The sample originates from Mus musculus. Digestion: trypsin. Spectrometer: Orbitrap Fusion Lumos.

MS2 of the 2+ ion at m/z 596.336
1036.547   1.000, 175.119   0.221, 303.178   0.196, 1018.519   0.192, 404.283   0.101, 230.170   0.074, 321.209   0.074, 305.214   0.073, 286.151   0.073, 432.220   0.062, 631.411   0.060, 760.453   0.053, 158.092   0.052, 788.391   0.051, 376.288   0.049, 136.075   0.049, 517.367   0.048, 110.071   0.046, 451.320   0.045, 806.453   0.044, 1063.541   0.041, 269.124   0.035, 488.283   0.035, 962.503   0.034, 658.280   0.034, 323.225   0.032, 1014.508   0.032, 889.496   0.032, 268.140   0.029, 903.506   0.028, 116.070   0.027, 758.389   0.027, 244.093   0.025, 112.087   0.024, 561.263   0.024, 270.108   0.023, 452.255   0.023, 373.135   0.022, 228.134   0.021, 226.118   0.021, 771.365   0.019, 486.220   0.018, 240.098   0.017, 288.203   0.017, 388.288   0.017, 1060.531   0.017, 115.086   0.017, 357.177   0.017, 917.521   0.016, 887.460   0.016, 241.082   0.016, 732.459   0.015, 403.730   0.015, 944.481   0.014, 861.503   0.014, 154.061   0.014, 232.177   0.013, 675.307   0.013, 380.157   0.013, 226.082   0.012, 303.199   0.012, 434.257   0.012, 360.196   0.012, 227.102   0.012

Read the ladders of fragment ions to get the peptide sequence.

The precursor ion at m/z 596.336 carries charge 2+, so its neutral mass is 1190.657 Da.

The y ions, taken from the C-terminus, build up from water plus a proton (19.018):
y1 175.119: +156.101 = R
y2 303.178: +128.059 = Q
y3 432.220: +129.042 = E
y4 561.263: +129.043 = E
y5 675.307: +114.044 = N
y6 788.391: +113.084 = L/I
From the last y ion to the whole peptide (MH+): 403.27 = V with the terminal +304.21

b ions read from the N-terminal end; the starting point is a proton (1.007):
b1 404.283: +403.276 = V with the terminal +304.21
b2 517.367: +113.084 = L/I
b3 631.411: +114.044 = N
b4 760.453: +129.042 = E
b5 889.496: +129.043 = E
From the final b ion to the full peptide (MH+, water subtracted): 284.16 = a gap that may be Q + R (this step gives no order)

For the matched peptide, (tmtpro)-VLNEEQR, the calculated mass is 1190.658 Da. Note that the steps do not separate L from I.

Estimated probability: 0.99
Peak identities: 175.119 is y1, 303.178 is y2, 404.283 is b1, 305.214 is cleaved tag, 286.151 is y2-NH3, 432.220 is y3, 631.411 is b3, 760.453 is b4, 158.092 is y1-NH3, 788.391 is y6, 376.288 is a1, 517.367 is b2, 658.280 is y5-NH3, 889.496 is b5, 112.087 is imm. R-NH3, 561.263 is y4, 373.135 is int. NEE, 771.365 is y6-NH3, 486.220 is int. LNEE, 357.177 is int. LNE, 732.459 is a4, 861.503 is a5, 675.307 is y5